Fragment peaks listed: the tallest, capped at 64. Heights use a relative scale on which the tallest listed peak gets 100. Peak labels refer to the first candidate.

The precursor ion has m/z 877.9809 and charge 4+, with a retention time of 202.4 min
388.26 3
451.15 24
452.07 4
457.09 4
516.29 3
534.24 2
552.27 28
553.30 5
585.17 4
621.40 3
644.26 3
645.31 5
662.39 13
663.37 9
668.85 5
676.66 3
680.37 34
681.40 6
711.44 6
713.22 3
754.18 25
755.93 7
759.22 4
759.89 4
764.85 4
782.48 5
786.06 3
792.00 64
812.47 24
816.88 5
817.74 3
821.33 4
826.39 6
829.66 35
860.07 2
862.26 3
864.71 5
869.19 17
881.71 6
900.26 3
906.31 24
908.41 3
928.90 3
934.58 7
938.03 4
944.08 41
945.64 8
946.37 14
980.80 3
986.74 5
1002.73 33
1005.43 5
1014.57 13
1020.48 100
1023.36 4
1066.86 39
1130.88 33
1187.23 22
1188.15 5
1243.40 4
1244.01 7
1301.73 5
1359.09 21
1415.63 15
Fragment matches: {"y1": 451.15, "y2": 552.27, "y3": 680.37, "y5": 908.41, "y6": 1023.36, "b9^2": 621.40, "b12^2": 816.88, "b14^2": 946.37, "b15^2": 1002.73, "b16^2": 1066.86, "b17^2": 1130.88, "b18^2": 1187.23, "b21^2": 1359.09, "b22^2": 1415.63, "y2-H2O": 534.24, "y3-H2O": 662.39, "y6-H2O": 1005.43, "y1 M+1": 452.07, "y2 M+1": 553.30}
Peptide call: [TMTpro]-ALIPSLEGRFEDEELQQILDDIQTK[TMTpro] (0.99)
Modified residues: a TMTpro tag on the N-terminus and a TMTpro tag on K25; Monoisotopic mass: 3507.8958 Da; Precursor mass error: -0.4 ppm; Intensity explained: 38%; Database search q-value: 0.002; Organism: Mus musculus; Neutral mass: 3507.894 Da; Residues whose order the peaks leave open: A1-R9, F10-D12

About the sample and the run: The sample is from Mus musculus. The sample: strain: E14 embryonic stem cells, DPY30-mAID; material: cells; extract: immunoprecipitate; mixed conditions: vehicle (DMSO) 0 h and auxin 8 h; anti-RNA polymerase II and IgG control pull-downs. The digestion used trypsin. Fragmentation was carried out by CID, with Orbitrap Fusion Lumos as the instrument. Fragment tolerance: 0.5 m/z.